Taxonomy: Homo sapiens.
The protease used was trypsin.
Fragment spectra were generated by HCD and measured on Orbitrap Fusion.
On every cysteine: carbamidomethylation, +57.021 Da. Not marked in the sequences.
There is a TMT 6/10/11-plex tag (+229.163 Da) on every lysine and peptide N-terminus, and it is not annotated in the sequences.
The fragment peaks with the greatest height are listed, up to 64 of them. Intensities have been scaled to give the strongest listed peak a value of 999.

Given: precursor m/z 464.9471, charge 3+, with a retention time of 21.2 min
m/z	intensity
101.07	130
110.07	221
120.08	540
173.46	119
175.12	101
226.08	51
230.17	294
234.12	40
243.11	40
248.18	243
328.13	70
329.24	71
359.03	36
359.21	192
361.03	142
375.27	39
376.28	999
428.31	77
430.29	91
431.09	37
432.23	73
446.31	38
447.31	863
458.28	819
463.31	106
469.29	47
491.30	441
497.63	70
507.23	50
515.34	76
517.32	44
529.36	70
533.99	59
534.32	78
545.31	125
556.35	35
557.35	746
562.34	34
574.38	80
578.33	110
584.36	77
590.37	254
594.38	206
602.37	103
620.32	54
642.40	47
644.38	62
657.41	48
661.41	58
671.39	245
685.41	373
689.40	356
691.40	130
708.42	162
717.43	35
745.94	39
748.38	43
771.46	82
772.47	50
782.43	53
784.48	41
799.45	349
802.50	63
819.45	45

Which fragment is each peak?
* 101.07 = immonium Q
* 120.08 = immonium F
* 230.17 = intact tag
* 243.11 = internal-QN
* 359.21 = b1
* 376.28 = y1
* 430.29 = a2
* 447.31 = y2
* 458.28 = b2
* 529.36 = a3
* 557.35 = b3
* 594.38 = y3
* 657.41 = a4
* 685.41 = b4
* 691.40 = y4-NH3
* 708.42 = y4
* 771.46 = a5
* 782.43 = b5-NH3
* 799.45 = b5
* 819.45 = y5-NH3

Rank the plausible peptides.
{"EVVQNFAK": "very high, 99%"}

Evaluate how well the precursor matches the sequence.
m/z calculated: 464.9466. Resulting error: +1.2 ppm.

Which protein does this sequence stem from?
Coactosin-like protein (COTL1, Q14019), residues 103 to 110.